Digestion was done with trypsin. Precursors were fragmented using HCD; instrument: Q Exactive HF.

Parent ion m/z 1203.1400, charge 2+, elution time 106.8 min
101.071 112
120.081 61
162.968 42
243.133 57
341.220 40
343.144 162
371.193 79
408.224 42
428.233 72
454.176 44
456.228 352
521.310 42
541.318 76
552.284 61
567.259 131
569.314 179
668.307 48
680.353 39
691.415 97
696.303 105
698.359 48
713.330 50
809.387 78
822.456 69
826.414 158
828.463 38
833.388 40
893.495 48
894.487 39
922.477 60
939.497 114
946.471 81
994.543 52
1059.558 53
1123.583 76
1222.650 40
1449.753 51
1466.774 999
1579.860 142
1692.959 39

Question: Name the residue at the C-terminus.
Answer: Lysine (K).

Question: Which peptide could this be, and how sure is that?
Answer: LEQPMNLIPFVETAMGLLNFK [secure]

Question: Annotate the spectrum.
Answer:
101.071 → immonium Q
120.081 → immonium F
243.133 → b2
341.220 → NLI internal
343.144 → PMN internal
371.193 → b3
408.224 → y3
456.228 → PMNL internal
521.310 → y4
569.314 → PMNLI internal
691.415 → y6
696.303 → b6-NH3
713.330 → b6
809.387 → b7-NH3
822.456 → y7
826.414 → b7
893.495 → y8
922.477 → b8-NH3
939.497 → b8
994.543 → y9
1123.583 → y10
1222.650 → y11
1449.753 → y13-NH3
1466.774 → y13
1579.860 → y14

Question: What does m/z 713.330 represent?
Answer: The identity of the m/z 713.330 peak is b6: the first 6 residues (LEQPMN), charge 1+.

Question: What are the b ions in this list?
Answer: b2, b3, b6, b7 and b8.